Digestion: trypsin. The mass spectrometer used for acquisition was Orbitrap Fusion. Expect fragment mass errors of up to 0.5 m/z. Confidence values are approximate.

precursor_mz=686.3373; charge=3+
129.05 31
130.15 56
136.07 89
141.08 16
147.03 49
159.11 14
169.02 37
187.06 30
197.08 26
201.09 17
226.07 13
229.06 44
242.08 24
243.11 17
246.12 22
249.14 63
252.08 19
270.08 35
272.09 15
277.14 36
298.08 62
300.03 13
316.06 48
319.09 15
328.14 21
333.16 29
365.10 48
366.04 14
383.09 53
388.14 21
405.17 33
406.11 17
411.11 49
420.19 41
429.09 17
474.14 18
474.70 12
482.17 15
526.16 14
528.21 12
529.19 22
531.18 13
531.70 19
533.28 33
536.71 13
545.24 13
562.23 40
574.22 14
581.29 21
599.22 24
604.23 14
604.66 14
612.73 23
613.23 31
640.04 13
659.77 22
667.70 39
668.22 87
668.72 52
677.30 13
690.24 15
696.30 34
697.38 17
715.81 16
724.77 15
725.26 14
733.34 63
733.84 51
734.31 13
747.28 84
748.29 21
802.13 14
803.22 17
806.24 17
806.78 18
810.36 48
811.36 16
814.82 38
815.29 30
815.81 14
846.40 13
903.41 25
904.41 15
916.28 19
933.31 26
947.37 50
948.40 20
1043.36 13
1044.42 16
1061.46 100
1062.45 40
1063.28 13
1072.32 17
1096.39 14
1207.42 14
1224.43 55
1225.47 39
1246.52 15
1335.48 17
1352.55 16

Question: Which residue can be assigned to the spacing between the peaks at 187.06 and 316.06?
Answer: The difference is 129.00, which corresponds to glutamate (E), residue mass 129.04.

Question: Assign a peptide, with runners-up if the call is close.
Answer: EGEIYLQYNHNYLSSVK (0.99)

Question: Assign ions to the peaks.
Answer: y1-H2O = 129.05; imm(Y) = 136.07; y1 = 147.03; b2-H2O = 169.02; b2 = 187.06; y2 = 246.12; b3-H2O = 298.08; b3 = 316.06; y3 = 333.16; b4-H2O = 411.11; y4 = 420.19; b4 = 429.09; y8^2+ = 474.14; y9^2+ = 531.70; y5 = 533.28; b5-H2O = 574.22; y10^2+ = 613.23; a6 or y11^2+ = 677.30; y6 = 696.30; y6 isotope = 697.38; y12^2+ = 733.34; y7 = 810.36; y7 isotope = 811.36; y13^2+ = 814.82; y8 = 947.37; y8 isotope = 948.40; y9-NH3 = 1044.42; y9 = 1061.46; y9 isotope = 1062.45; y10 = 1224.43; y10 isotope = 1225.47; y11 = 1352.55

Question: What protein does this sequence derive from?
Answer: Small ribosomal subunit protein uS9 (rpsI, Q110D5), residues 39 to 55.

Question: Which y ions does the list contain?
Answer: y1, y2, y3, y4, y5, y6, y7, y8, y9, y10, y11, y12 and y13.

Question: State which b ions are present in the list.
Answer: b2, b3 and b4.

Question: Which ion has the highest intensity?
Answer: The signal at m/z 1061.46 corresponds to y9, namely the last 9 residues (NHNYLSSVK), charge 1+.